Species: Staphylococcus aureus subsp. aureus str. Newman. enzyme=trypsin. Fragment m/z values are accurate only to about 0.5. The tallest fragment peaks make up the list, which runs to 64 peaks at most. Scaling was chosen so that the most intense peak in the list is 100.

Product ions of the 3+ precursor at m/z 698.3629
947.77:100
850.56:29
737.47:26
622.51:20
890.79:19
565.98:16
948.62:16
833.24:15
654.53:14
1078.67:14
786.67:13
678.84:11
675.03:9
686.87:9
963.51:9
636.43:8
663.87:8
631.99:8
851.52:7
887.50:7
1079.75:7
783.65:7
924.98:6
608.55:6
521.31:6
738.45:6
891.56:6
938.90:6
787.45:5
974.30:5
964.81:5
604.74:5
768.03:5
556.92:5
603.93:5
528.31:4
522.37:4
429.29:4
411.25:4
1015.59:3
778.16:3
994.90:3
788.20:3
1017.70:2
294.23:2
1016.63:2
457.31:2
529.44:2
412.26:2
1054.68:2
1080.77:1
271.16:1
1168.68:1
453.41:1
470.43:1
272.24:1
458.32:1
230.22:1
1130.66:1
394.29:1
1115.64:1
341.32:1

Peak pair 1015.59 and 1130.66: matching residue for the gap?
The separation is 115.07, consistent with aspartate (D) at residue mass 115.03.

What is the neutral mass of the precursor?
2092.067 Da, found by subtracting 1.00728 from the m/z and multiplying the difference by 3.

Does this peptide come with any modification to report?
The answer is no.

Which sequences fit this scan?
AKNDVEETKDIITDNLFK
Estimated confidence: 99%

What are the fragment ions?
y2+ = 294.23 | b4-H2O+ = 411.25 | b4+ = 429.29 | y4+ = 521.31 | b5+ = 528.31 | b5+ isotope = 529.44 | b10++ = 565.98 | y10++ = 603.93 | b11++ = 622.51 | y5+ = 636.43 | y11++ = 654.53 | y17+++ = 675.03 | b12++ = 678.84 | y6+ = 737.47 | y6+ isotope = 738.45 | b14-H2O++ = 778.16 | y13++ = 783.65 | y14++ = 833.24 | y7+ = 850.56 | y7+ isotope = 851.52 | b8+ = 887.50 | y15++ = 890.79 | y16++ = 947.77 | y8+ = 963.51 | b17++ = 974.30 | b9+ = 1015.59 | b9+ isotope = 1016.63 | y9+ = 1078.67 | y9+ isotope = 1079.75 | b10+ = 1130.66